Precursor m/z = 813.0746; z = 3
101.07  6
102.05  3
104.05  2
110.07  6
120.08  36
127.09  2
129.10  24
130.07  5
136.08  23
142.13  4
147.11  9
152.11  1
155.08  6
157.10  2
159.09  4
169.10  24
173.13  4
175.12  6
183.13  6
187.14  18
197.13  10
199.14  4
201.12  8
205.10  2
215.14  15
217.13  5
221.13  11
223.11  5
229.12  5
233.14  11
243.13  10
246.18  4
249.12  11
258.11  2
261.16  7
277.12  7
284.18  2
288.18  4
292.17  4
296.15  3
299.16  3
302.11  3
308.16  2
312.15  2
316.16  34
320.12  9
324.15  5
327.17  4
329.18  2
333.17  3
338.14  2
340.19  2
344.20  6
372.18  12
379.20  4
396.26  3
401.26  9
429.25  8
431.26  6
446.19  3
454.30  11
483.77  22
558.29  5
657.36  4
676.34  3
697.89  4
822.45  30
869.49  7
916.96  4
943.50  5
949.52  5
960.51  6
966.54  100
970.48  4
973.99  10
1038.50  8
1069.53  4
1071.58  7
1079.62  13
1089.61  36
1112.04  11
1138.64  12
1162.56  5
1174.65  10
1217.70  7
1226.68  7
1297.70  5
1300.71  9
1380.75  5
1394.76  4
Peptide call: ITFENSDSYYKPGIPFFGQVK (prob. 0.99)
Chemical formula: C116H165N25O33 | Backbone bonds with an ion: 11 of 20 | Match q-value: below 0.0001 | Protein match: Alpha-2-macroglobulin (A2M, A0A8V0ZSN0) | Measured neutral mass: 2436.202 Da | Order not fixed by the main ion series: S6-Y10, P12-I14, P15-F17, G18-Q19
Marked peaks:
1089.61 y10+
120.08 imm. F
822.45 y7+
129.10 y1-H2O+
136.08 imm. Y
187.14 a2+
215.14 b2+
1112.04 y19++
973.99 y17++
197.13 b2-H2O+
147.11 y1+
1038.50 y18++
1217.70 y11+
344.20 b3-H2O+
101.07 imm. Q
431.26 y4+
1162.56 y20++
246.18 y2+
916.96 y16++
396.26 internal KPGI

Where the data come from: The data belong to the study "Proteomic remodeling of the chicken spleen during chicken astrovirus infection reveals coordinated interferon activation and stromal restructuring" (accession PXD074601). In terms of species, the sample is from Gallus gallus. Sample conditions: strain: specific-pathogen-free White Leghorn; material: spleen; time: 4 days post-infection. The sample was digested using trypsin. The instrument was Q Exactive.